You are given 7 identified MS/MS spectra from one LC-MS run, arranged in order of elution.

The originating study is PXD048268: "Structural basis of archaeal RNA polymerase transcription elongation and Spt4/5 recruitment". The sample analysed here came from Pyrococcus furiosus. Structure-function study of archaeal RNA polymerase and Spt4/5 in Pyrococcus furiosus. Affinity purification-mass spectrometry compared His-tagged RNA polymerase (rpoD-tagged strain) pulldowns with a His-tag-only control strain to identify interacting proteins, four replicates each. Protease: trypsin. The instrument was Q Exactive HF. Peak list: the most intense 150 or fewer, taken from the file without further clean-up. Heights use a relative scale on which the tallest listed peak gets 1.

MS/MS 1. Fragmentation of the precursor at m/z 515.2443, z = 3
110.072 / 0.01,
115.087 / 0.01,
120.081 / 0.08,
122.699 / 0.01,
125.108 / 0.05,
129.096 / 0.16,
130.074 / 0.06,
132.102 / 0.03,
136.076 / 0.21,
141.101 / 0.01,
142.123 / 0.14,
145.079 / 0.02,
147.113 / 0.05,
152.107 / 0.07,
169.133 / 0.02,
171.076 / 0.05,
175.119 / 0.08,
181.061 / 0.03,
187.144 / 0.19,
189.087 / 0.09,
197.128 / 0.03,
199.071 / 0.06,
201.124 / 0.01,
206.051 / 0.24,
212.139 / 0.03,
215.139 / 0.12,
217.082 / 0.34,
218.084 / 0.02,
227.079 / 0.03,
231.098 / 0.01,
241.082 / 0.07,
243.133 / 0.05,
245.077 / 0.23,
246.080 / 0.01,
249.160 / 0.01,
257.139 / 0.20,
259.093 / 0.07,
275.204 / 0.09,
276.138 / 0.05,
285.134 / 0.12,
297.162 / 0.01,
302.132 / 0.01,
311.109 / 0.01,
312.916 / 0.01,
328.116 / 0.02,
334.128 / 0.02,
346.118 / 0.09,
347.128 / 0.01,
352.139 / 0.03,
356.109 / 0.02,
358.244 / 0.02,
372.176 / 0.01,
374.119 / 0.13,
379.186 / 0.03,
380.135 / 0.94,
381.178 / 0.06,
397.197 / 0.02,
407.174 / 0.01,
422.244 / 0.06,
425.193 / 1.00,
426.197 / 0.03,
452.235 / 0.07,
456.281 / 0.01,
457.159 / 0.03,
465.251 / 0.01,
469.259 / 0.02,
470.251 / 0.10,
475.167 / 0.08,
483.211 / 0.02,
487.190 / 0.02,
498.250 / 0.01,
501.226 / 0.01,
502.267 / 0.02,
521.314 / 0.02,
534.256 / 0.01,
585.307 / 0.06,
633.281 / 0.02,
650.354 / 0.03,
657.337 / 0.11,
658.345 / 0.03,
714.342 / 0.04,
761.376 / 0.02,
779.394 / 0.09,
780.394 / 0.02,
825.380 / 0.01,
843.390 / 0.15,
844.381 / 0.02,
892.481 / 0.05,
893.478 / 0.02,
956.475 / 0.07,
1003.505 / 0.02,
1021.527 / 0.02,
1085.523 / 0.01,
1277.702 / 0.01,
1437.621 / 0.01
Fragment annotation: immonium Y (136.076); y1 (147.113); a2 (187.144); b2-H2O (197.128); b2 (215.139); y2 (275.204); y3-CH4SO (358.244); y3 (422.244); y8-H2O++ (534.256); y4 (585.307); y5-CH4SO (650.354); y5 (714.342); y6-CH4SO (779.394); y6-CH4SO 13C (780.394); y6-H2O (825.380); y6 (843.390); y7-CH4SO (892.481); y7-CH4SO 13C (893.478); y7 (956.475); y8 (1085.523)
ID: LTDEEIEEYM(ox)KK (prob. 99%)
Modified residues: oxidation on M10
Precursor error: -0.8 ppm
Precursor neutral mass: 1542.711 Da

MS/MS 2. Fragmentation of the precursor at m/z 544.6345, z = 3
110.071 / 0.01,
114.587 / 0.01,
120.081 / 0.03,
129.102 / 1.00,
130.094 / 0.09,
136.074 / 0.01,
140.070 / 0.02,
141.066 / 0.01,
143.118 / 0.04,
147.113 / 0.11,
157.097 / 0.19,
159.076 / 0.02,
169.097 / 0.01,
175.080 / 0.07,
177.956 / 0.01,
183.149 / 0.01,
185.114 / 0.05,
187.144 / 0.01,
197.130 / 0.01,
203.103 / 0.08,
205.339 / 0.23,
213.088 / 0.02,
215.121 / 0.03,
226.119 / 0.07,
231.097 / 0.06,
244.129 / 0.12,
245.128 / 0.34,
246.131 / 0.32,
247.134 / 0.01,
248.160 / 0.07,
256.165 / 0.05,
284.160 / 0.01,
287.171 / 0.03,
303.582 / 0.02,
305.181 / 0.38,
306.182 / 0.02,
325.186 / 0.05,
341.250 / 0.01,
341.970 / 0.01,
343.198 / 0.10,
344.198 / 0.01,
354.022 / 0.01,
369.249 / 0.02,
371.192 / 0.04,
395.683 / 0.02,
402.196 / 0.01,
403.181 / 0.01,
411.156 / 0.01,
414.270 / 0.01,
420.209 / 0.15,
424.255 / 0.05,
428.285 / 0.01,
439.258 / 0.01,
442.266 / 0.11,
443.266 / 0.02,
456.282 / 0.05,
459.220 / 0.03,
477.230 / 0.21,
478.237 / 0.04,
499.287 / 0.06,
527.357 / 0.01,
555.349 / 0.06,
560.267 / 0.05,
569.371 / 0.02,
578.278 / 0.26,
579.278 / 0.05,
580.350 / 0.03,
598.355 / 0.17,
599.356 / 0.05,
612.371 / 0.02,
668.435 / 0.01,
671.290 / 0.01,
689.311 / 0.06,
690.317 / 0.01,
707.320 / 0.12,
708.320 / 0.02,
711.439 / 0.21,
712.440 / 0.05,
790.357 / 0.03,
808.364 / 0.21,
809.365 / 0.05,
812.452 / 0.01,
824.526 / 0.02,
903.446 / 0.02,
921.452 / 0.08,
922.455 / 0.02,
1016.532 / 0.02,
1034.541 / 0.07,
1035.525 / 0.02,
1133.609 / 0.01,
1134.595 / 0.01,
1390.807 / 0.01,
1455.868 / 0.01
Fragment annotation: a2 (129.102); internal TG-H2O (141.066); y1 (147.113); b2 (157.097); internal TG (159.076); internal TE-CO (203.103); internal TE-H2O (213.088); internal TE (231.097); internal DK (244.129); y2 (248.160); b3 (256.165); y3-H2O (287.171); y3 (305.181); y3 13C (306.182); a4 (343.198); b4 (371.192); y8-H2O++ (395.683); y4-H2O (402.196); y4-NH3 (403.181); y4 (420.209); internal VVDK (442.266); internal VVDK 13C (443.266); internal DKVI (456.282); y5-H2O (459.220); y5 (477.230); y5 13C (478.237); b5 (499.287); y6-H2O (560.267); y6 (578.278); y6 13C (579.278); b6-H2O (580.350); b6 (598.355); b6 13C (599.356); y7-H2O (689.311); y7-H2O 13C (690.317); y7 (707.320); y7 13C (708.320); b7 (711.439); b7 13C (712.440); y8-H2O (790.357); y8 (808.364); y8 13C (809.365); b8 (824.526); y9-H2O (903.446); y9 (921.452); y9 13C (922.455); y10-H2O (1016.532); y10 (1034.541); y11 (1133.609)
ID: GVVDKVIITETGDGTK (prob. 99%)
Modified residues: none
Precursor error: +2.4 ppm
Source protein: DNA-directed RNA polymerase subunit beta (PF1564, Q8U0M3)
Position in protein: 843-858
Precursor neutral mass: 1630.882 Da

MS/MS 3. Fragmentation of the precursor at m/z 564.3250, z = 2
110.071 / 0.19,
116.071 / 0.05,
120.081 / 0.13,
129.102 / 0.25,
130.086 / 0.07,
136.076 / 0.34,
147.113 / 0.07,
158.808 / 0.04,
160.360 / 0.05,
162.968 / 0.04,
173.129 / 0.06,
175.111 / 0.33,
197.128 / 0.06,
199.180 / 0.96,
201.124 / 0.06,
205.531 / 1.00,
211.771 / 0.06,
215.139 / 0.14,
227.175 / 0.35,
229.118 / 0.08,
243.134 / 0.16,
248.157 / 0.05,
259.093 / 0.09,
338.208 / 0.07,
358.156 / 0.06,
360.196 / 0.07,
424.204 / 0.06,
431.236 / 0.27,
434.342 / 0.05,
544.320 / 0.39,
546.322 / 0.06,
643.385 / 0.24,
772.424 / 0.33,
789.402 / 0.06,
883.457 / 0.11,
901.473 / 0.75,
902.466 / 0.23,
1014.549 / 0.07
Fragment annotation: a2 (199.180); internal EV-CO (201.124); internal IE-CO (215.139); b2 (227.175); internal EV (229.118); internal IE (243.134); internal EE (259.093); b3-H2O (338.208); y3 (360.196); y4 (431.236); y5 (544.320); y6 (643.385); y7 (772.424); y8-H2O (883.457); y8 (901.473); y9 (1014.549)
ID: IIEEVLAQGR (prob. 99%)
Modified residues: none
Precursor error: +0.7 ppm
Source protein: Acetate--CoA ligase [ADP-forming] II subunit beta (acdBII, Q8TZY8)
Position in protein: 8-17
Precursor neutral mass: 1126.635 Da

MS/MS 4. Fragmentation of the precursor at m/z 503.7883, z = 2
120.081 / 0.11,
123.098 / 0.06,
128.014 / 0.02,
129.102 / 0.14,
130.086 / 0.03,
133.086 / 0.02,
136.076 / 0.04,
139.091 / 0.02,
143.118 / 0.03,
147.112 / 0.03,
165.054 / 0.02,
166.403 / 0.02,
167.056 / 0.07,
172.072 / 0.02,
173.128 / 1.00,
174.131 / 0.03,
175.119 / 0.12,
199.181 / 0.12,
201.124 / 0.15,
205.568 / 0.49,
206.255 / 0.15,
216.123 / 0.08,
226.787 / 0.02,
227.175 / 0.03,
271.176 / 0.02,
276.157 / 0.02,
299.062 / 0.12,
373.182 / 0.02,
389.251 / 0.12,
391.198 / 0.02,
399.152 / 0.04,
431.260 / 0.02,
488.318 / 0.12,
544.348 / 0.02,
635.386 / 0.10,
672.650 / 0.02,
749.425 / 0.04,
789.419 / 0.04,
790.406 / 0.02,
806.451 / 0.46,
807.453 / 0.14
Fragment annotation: immonium F (120.081); internal GN (172.072); a2 (173.128); a2 13C (174.131); y1 (175.119); b2 (201.124); y2-NH3 (271.176); y3 (389.251); y4 (488.318); y5 (635.386); y6 (749.425); y7-NH3 (789.419); y7 (806.451); y7 13C (807.453)
ID: SLGNFVTIR (prob. 99%)
Modified residues: none
Precursor error: +1.3 ppm
Source protein: Cysteine--tRNA ligase (cysS, Q8U227)
Position in protein: 269-277
Precursor neutral mass: 1005.562 Da

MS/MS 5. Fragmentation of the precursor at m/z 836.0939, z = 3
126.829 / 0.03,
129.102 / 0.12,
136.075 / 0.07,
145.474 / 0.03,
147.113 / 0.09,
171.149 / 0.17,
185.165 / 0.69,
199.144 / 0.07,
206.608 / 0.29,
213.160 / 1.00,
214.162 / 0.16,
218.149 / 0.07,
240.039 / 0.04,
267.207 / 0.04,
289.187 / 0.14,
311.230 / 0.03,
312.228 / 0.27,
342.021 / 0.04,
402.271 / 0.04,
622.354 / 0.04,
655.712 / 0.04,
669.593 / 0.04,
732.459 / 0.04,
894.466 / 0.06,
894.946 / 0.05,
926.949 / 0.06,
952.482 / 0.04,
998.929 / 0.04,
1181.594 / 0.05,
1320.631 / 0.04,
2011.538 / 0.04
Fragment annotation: y1-H2O (129.102); immonium Y (136.075); y1 (147.113); internal VV-CO (171.149); a2 (185.165); internal VV (199.144); b2 (213.160); b2 13C (214.162); y2 (218.149); y3 (289.187); b3 (312.228); y4 (402.271); y6 (622.354); y13-CH4SO (1181.594)
ID: VLVVEDGPTLTHGGM(ox)SFGAGYIAAK (prob. 90%)
Modified residues: oxidation on M15
Precursor error: +1.0 ppm
Source protein: CobW/HypB/UreG nucleotide-binding domain-containing protein (PF0547, Q8U3C3)
Position in protein: 318-342
Precursor neutral mass: 2505.260 Da

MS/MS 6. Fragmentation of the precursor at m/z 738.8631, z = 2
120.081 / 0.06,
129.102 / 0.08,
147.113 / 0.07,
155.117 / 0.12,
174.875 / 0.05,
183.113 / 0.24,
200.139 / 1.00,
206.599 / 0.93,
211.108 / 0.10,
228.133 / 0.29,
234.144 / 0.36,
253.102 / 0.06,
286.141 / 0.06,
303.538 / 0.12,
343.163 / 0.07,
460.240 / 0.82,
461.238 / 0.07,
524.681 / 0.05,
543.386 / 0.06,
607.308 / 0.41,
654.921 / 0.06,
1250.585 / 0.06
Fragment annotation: immonium F (120.081); y1-H2O (129.102); y1 (147.113); a2 (200.139); b2-NH3 (211.108); b2 (228.133); y2 (234.144); internal DGL (286.141); b3 (343.163); y4 (460.240); y5 (607.308)
ID: NLDEDGLIFPESK (prob. 99%)
Modified residues: none
Precursor error: -1.9 ppm
Source protein: DNA-directed RNA polymerase subunit beta (PF1564, Q8U0M3)
Position in protein: 788-800
Precursor neutral mass: 1475.712 Da

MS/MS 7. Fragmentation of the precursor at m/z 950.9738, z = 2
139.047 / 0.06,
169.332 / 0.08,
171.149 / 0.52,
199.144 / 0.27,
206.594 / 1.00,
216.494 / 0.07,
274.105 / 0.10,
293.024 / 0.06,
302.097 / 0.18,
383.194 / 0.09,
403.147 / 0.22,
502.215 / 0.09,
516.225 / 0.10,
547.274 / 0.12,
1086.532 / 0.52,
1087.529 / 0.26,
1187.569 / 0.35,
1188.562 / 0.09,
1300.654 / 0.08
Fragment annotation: a2 (171.149); b2 (199.144); internal TDG (274.105); internal DGE (302.097); internal TDGE (403.147); y5 (547.274); y10 (1086.532); y10 13C (1087.529); y11 (1187.569); y11 13C (1188.562); y12 (1300.654)
ID: VVTDGEITPEEALEEAAK (prob. 90%)
Modified residues: none
Precursor error: +0.9 ppm
Source protein: DNA-directed RNA polymerase subunit Rpo11 (rpo11, Q8U4N1)
Position in protein: 59-76
Precursor neutral mass: 1899.933 Da